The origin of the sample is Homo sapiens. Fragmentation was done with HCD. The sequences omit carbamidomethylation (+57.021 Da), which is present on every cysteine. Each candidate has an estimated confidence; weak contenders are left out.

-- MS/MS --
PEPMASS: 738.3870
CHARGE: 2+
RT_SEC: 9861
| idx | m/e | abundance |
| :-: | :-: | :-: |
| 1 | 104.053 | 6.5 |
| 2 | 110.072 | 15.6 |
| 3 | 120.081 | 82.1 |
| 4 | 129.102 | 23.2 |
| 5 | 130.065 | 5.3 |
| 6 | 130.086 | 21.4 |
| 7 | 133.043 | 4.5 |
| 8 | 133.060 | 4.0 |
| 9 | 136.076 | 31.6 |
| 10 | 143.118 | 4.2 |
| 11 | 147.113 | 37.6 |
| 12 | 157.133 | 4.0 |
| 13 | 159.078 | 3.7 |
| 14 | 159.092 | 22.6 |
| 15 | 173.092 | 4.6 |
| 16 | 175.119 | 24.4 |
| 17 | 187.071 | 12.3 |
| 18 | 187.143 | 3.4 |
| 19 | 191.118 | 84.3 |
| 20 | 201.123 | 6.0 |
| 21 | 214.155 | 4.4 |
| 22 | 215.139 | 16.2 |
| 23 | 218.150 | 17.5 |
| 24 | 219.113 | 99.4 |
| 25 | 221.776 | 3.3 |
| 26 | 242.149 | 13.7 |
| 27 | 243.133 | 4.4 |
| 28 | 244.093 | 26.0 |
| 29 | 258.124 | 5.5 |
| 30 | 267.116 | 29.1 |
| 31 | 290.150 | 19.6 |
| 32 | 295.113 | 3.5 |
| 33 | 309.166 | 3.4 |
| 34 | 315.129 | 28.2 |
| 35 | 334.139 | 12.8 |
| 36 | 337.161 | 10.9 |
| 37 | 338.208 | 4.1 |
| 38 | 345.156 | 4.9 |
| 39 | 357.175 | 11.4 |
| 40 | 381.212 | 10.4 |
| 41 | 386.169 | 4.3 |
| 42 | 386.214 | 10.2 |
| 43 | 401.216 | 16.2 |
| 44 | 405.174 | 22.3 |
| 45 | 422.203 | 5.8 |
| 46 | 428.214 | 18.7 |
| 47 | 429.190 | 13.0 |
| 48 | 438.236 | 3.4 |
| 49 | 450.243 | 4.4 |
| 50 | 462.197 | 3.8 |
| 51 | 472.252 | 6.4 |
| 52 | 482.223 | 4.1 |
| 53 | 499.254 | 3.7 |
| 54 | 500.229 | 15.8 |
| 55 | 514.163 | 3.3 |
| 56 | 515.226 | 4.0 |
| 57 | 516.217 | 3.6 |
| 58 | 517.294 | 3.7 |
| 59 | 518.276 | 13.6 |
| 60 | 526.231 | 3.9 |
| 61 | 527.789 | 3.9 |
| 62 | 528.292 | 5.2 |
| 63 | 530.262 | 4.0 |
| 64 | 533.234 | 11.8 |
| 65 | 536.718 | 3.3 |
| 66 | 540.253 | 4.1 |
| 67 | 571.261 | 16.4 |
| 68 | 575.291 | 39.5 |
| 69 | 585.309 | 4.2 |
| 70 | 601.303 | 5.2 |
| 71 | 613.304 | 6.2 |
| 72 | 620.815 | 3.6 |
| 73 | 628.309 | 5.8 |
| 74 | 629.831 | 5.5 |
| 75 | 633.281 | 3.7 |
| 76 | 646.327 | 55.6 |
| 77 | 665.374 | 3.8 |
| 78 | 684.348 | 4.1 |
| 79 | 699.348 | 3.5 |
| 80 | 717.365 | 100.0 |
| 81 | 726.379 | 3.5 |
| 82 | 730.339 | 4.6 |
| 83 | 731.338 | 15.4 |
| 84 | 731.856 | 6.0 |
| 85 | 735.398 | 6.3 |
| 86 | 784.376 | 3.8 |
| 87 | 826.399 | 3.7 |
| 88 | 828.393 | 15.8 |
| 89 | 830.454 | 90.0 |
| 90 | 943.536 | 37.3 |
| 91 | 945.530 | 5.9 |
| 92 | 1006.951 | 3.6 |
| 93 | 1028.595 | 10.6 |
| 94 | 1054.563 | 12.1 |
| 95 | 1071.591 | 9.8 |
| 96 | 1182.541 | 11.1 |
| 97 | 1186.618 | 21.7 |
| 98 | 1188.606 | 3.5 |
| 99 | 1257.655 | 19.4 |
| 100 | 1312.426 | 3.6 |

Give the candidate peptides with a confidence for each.
AFADQLIAAGHYAK [99%]

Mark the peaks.
y1+ (147.113) | y2+ (218.150) | y3+ (381.212) | y4+ (518.276) | y5+ (575.291) | y7+ (717.365) | y9+ (943.536) | y10+ (1071.591) | y11+ (1186.618) | y12+ (1257.655) | b2+ (219.113) | b3+ (290.150) | b4+ (405.174) | b5+ (533.234) | y1-H2O+ (129.102) | y1-NH3+ (130.086) | y2-NH3+ (201.123) | y10-NH3+ (1054.563) | y10-NH3++ (527.789) | b5-H2O+ (515.226) | b6-H2O+ (628.309) | b12-H2O++ (620.815) | a2+ (191.118) | internal-AD (187.071) | internal-QL-CO (214.155) | internal-QL (242.149) | internal-DQ (244.093) | internal-ADQ (315.129) | internal-FAD (334.139) | internal-AAGH (337.161) | internal-DQL (357.175) | internal-ADQL (428.214) | internal-AGHY (429.190) | internal-FADQ (462.197) | imm H (110.072) | imm F (120.081) | imm Y (136.076)

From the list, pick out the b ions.
b2, b3, b4 and b5.

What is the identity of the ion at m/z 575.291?
The identity of the m/z 575.291 peak is y5+: the last 5 residues (GHYAK), charge 1+.